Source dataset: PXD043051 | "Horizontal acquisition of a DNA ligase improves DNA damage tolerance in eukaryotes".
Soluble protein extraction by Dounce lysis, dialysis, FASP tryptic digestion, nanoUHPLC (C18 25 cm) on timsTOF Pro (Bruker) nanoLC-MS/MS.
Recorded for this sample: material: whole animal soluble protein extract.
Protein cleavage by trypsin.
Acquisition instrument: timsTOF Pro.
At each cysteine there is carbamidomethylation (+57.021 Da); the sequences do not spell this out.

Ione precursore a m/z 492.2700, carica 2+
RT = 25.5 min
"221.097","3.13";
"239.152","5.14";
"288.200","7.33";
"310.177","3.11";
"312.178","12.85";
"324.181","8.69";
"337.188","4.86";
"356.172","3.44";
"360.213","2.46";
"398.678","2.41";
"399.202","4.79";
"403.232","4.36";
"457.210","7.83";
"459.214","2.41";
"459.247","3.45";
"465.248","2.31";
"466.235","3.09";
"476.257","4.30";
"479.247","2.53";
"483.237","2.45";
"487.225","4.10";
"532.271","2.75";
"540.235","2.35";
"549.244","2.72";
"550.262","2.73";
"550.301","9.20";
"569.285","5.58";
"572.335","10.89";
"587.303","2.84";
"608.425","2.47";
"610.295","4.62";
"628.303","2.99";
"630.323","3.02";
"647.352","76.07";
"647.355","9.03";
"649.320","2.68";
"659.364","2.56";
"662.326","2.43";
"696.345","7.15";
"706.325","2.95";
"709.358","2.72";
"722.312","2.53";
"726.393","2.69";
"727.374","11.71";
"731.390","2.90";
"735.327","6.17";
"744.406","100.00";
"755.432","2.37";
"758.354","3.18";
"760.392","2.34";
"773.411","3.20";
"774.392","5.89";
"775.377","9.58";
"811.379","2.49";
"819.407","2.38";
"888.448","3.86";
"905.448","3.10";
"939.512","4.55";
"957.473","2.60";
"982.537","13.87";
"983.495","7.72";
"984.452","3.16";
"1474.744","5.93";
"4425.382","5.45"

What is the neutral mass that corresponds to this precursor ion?
Result 982.525 Da; calc: (m/z − 1.00728) × 2.

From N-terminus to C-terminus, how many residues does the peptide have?
Residues: 8.

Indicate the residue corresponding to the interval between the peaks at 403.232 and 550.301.
Here the gap is 147.069, a match for phenylalanine (F) with its residue mass of 147.068.

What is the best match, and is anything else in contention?
[Gln->pyro-Glu]-QKPPFDLR
Conf.: 0.99
Could also be: none

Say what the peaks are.
288.200: y2 +LR
403.232: y3 +D
550.301: y4 +F
647.352: y5 +P
324.181: y5²⁺
744.406: y6 +P
337.188: b3 +[Gln->pyro-Glu]-QKP
696.345: b6 +PFD
630.323: y5-NH3
726.393: y6-H2O
727.374: y6-NH3
457.210: PPFD internal

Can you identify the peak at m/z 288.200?
m/z 288.200 is labelled y2, which refers to the last 2 residues (LR), charge 1+.

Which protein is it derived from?
NADPH--hemoprotein reductase (JYZ213_LOCUS12714, A0A814CIK1, Adineta steineri), residues 653 to 660 (not unique: other genes encoding it, 10).

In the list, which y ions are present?
y2, y3, y4, y5 and y6.